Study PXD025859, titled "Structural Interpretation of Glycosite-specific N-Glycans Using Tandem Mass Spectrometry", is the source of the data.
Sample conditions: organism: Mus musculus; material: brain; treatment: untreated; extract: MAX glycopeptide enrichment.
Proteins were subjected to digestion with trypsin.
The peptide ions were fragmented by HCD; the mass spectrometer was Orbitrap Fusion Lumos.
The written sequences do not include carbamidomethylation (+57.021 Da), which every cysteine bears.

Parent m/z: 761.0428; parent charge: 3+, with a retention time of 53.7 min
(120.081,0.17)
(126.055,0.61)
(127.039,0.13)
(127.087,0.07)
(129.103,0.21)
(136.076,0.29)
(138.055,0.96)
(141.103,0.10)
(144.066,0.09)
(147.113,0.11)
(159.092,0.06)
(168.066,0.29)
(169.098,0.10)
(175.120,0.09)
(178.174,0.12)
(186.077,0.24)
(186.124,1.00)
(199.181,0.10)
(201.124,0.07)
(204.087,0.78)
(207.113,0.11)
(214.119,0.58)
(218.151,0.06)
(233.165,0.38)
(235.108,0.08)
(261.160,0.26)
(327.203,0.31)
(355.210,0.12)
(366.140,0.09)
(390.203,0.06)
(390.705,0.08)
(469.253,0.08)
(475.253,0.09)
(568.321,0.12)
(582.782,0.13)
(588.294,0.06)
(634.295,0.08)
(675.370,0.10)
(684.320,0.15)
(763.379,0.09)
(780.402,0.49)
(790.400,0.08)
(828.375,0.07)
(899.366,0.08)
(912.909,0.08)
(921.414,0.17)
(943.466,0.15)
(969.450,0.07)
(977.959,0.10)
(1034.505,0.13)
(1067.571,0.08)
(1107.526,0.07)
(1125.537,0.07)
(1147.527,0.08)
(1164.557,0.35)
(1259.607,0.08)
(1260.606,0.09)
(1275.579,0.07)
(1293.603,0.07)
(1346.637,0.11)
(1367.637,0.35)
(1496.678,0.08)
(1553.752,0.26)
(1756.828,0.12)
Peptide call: NVIIWGN[Deamidated]HSSTQYPDVNHAK 95%
Chemical formula: C101H149N29O32
Error: +6.2 ppm
Bond coverage: 13 of 19
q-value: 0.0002
Neutral mass: 2280.107 Da
Residues the ladder does not order: N1-V2, G6-H8, S10-Q12, P14-D15
Ion assignments: 129.103 is y_1-H2O, 136.076 is imm(Y), 147.113 is y_1, 159.092 is imm(W), 186.124 is a_2, 201.124 is y_2-NH3, 214.119 is b_2, 218.151 is y_2, 327.203 is b_3, 355.210 is y_3, 390.705 is y_7 2+, 469.253 is y_4, 568.321 is y_5, 634.295 is int PDVNHA, 763.379 is y_7-NH3, 780.402 is y_7, 828.375 is y_15 2+, 912.909 is y_16-NH3 2+, 921.414 is y_16 2+, 943.466 is y_8, 969.450 is y_17-NH3 2+, 977.959 is y_17 2+, 1034.505 is y_18 2+, 1259.607 is y_11, 1260.606 is y_11 isotope, 1346.637 is y_12